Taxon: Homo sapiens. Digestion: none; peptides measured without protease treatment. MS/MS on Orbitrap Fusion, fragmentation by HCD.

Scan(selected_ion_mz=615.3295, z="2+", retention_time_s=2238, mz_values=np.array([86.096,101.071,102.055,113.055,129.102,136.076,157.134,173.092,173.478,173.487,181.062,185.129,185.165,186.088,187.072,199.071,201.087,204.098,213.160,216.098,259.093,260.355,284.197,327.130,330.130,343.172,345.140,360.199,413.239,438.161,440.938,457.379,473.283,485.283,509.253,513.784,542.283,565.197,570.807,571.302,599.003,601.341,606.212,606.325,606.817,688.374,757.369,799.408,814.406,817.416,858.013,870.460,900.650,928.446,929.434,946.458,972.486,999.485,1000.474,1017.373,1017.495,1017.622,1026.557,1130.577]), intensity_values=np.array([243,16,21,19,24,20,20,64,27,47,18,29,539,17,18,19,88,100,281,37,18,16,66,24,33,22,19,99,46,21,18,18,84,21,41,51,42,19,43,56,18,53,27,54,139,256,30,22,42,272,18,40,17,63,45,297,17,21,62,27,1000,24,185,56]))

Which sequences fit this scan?
VIAEESQLRNA
P(correct): 99%
Other contenders: none close

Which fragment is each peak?
1017.495 (y9), 185.165 (a2), 946.458 (y8), 213.160 (b2), 817.416 (y7), 688.374 (y6), 86.096 (immonium L/I), 1026.557 (b9), 606.817 (prec-NH3(2+)), 204.098 (y2), 360.199 (y3), 201.087 (int. AE), 473.283 (y4), 284.197 (b3), 173.092 (int. AE-CO), 928.446 (y8-H2O), 1000.474 (y9-NH3), 1130.577 (y10), 606.325 (prec-H2O(2+)), 601.341 (y5), 513.784 (b9(2+)), 413.239 (b4), 929.434 (y8-NH3), 570.807 (b10(2+)), 542.283 (b5), 509.253 (y9(2+)), 870.460 (b8), 216.098 (int. SQ), 330.130 (int. AEE), 757.369 (b7), 185.129 (int. IA), 327.130 (int. ESQ-H2O), 343.172 (y3-NH3), 799.408 (y7-H2O), 485.283 (int. SQLR), 102.055 (immonium E), 999.485 (y9-H2O), 157.134 (int. IA-CO), 345.140 (int. ESQ), 187.072 (y2-NH3), 259.093 (int. EE), 186.088 (y2-H2O), 101.071 (immonium Q)

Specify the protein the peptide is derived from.
DNA helicase B (HELB, Q8NG08), residues 925 to 935.

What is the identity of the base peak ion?
What appears at m/z 1017.495 is y9, namely the last 9 residues (AEESQLRNA), charge 1+.

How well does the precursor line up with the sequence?
The calculated m/z is 615.3279, so the error is +2.7 ppm.